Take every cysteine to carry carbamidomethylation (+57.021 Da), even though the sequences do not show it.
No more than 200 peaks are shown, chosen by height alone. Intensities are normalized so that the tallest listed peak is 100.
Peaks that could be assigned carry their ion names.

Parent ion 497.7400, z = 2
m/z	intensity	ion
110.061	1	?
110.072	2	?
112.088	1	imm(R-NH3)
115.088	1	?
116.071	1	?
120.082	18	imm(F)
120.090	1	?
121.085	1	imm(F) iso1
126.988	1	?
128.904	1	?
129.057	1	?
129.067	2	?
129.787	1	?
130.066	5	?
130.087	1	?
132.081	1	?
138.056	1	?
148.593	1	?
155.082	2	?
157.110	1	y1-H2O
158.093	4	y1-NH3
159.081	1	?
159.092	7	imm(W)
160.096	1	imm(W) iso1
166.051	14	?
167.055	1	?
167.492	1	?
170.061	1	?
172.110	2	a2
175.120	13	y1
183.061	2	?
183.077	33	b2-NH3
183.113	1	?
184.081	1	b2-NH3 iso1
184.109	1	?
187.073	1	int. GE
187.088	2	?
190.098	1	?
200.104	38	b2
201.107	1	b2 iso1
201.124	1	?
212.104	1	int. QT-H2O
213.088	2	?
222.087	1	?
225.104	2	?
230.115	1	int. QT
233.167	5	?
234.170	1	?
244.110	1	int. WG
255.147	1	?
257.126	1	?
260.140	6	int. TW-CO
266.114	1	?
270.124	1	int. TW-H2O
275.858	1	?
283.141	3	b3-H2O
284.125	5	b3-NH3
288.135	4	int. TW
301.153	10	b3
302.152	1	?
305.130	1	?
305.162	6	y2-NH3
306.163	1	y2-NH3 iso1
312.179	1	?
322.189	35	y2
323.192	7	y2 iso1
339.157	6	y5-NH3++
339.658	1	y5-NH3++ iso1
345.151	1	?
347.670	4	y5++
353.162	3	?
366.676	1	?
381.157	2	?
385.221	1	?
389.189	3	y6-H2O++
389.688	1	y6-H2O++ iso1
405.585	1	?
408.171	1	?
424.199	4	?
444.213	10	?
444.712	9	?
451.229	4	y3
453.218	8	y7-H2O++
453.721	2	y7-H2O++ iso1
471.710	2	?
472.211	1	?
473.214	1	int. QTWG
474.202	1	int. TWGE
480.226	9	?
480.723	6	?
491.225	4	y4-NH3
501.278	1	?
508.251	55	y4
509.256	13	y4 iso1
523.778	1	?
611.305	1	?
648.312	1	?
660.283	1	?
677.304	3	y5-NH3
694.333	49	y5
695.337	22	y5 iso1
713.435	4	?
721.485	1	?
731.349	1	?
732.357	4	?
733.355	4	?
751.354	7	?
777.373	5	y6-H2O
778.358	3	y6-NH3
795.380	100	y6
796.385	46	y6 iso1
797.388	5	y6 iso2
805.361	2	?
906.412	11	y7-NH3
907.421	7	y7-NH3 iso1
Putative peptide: AQTWGEFR
P(correct): 0.99
Close rivals: n/a
Modifications: none
Molecular formula: C45H63N13O13
Explained intensity: 80%
Backbone bonds with an ion: 6 of 7
From protein: Branched-chain-amino-acid aminotransferase, mitochondrial (BCAT2, O15382)
Order not fixed by the main ion series: A1-Q2

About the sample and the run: The sample comes from Homo sapiens. Fragmentation method: HCD.